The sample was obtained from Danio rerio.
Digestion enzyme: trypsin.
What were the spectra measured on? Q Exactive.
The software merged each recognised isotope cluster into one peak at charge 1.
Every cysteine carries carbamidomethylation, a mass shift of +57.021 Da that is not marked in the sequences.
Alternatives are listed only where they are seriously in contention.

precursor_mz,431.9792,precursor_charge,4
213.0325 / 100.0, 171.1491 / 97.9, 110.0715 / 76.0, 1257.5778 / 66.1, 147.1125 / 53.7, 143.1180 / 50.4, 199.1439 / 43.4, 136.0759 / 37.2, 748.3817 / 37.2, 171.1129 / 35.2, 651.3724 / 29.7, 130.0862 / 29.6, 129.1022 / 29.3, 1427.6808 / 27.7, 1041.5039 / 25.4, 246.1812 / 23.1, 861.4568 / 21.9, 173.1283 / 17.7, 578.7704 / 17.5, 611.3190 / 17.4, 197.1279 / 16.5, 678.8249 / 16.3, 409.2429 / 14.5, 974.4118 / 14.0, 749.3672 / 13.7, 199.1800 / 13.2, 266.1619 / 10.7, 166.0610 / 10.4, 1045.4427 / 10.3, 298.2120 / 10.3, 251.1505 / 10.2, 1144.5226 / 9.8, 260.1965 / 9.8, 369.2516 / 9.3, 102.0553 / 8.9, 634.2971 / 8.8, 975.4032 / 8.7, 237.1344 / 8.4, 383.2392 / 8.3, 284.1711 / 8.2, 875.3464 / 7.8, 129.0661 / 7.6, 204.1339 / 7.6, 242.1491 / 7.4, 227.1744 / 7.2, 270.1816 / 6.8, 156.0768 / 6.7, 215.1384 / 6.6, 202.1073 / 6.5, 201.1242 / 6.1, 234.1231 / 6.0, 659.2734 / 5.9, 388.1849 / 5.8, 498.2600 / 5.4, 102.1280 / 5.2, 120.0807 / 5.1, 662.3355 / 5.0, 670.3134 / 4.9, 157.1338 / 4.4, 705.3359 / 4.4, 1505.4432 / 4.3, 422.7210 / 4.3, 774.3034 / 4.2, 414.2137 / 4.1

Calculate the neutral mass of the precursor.
1723.888 Da, obtained as 4 × (m/z − 1.00728).

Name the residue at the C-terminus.
K, lysine.

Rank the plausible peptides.
VVVAVTDGRSQDDVHK
How sure: 99%
Other possibilities: none in contention

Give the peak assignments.
110.07: imm. H
129.10: y1-H2O
130.09: y1-NH3
143.12: int VA-CO
147.11: y1
171.11: int VA
171.15: a2
173.13: int VT-CO
199.14: b2
201.12: int VT
237.13: int VH
266.16: y2-H2O
270.18: int VVA
284.17: y2
298.21: b3
369.25: b4
383.24: y3
578.77: y10++
670.31: y12-NH3++
678.82: y12++
705.34: y13-H2O++
1041.50: y9
1257.58: y11
1427.68: y13

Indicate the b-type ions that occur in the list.
b2, b3 and b4.

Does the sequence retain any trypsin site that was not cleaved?
After R9; 1 in total.